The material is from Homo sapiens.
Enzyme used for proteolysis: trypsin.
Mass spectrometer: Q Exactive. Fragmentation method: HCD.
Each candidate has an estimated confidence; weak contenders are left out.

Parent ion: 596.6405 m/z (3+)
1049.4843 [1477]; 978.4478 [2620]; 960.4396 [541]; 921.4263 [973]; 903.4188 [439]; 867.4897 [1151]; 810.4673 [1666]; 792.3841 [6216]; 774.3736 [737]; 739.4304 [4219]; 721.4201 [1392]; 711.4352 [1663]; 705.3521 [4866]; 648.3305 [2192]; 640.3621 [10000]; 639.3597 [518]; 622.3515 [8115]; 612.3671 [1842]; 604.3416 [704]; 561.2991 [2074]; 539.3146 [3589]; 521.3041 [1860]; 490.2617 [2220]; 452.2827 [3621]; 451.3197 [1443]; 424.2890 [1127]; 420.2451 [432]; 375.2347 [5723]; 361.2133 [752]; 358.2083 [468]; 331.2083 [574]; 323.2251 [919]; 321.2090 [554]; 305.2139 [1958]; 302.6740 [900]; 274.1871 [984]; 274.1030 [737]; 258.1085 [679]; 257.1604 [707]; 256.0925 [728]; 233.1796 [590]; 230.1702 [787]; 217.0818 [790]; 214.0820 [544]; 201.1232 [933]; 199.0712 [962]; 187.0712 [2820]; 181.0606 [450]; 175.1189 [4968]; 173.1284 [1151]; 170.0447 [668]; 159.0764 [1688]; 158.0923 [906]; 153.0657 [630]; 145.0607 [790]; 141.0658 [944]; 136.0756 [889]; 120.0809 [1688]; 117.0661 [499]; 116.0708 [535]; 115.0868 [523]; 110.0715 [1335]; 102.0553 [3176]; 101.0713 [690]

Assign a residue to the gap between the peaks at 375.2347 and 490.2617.
The residue matching the gap of 115.0270 is aspartate (D), residue mass 115.0269.

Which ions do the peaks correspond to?
102.0553 immonium E | 117.0661 internal SG-CO | 120.0809 immonium F | 141.0658 internal SA-H2O | 145.0607 internal SG | 158.0923 y(1)-NH3 | 159.0764 internal SA | 173.1284 internal TV-CO | 175.1189 y(1) | 187.0712 internal GE | 199.0712 internal ES-H2O | 201.1232 internal TV | 217.0818 internal ES | 256.0925 internal GES-H2O | 257.1604 y(2)-NH3 | 258.1085 internal AGE | 274.1030 internal GES | 274.1871 y(2) | 305.2139 whole tag | 358.2083 y(3)-NH3 | 375.2347 y(3) | 424.2890 a(1) | 452.2827 b(1) | 490.2617 y(4) | 521.3041 b(2)-H2O | 539.3146 b(2) | 561.2991 y(5) | 612.3671 a(3) | 622.3515 b(3)-H2O | 640.3621 b(3) | 648.3305 y(6) | 705.3521 y(7) | 711.4352 a(4) | 721.4201 b(4)-H2O | 739.4304 b(4) | 774.3736 y(8)-H2O | 792.3841 y(8) | 810.4673 b(5) | 867.4897 b(6) | 903.4188 y(9)-H2O | 921.4263 y(9) | 960.4396 y(10)-H2O | 978.4478 y(10) | 1049.4843 y(11)

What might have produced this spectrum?
[TMTpro]-FSTVAGESGSADTVR [0.99]

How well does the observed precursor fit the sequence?
The expected m/z is 596.6413, making the error -1.4 ppm.

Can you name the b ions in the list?
b1, b2, b3, b4, b5 and b6.

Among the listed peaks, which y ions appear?
y1, y2, y3, y4, y5, y6, y7, y8, y9, y10 and y11.